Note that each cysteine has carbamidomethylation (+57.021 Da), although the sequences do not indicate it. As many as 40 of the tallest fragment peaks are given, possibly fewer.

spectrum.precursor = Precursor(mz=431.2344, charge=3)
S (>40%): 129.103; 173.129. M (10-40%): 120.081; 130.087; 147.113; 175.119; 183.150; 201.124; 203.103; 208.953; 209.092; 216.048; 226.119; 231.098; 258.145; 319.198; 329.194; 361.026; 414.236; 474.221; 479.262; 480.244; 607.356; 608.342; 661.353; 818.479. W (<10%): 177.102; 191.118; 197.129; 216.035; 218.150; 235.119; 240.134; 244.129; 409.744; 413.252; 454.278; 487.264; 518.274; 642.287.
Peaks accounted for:
ion	m/z
y1 +K	147.113
y4 +GFQ[+0.9840]	480.244
y5 +K	608.342
y7 +PI	818.479
y7++	409.744
b2 +DK	244.129
b4 +TE	474.221
y1-H2O	129.103
y1-NH3	130.087
y2-H2O	258.145
b2-H2O	226.119
immonium F	120.081
Leading candidate: DKTEPIKGFQ[+0.9840]K (0.95)
Elemental formula: C58H94N14O19 | Precursor mass error: -0.5 ppm | Cleavages seen: 5 of 10 | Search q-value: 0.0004 | Protein match: Lipoamide acyltransferase component of branched-chain alpha-keto acid dehydrogenase complex, mitochondrial (DBT, P11182) | Position in protein: 251-261 | Precursor neutral mass: 1290.681 Da | Stretches of unproven order: D1-K2, T3-E4, P5-I6, G8-Q10

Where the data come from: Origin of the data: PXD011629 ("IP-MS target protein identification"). Sample details: material: SDS-PAGE gel band of immunoprecipitate; treatment: immunoprecipitation with monoclonal antibody; extract: antibody pull-down, in-gel digest. The digestion used trypsin. Precursors were fragmented using HCD.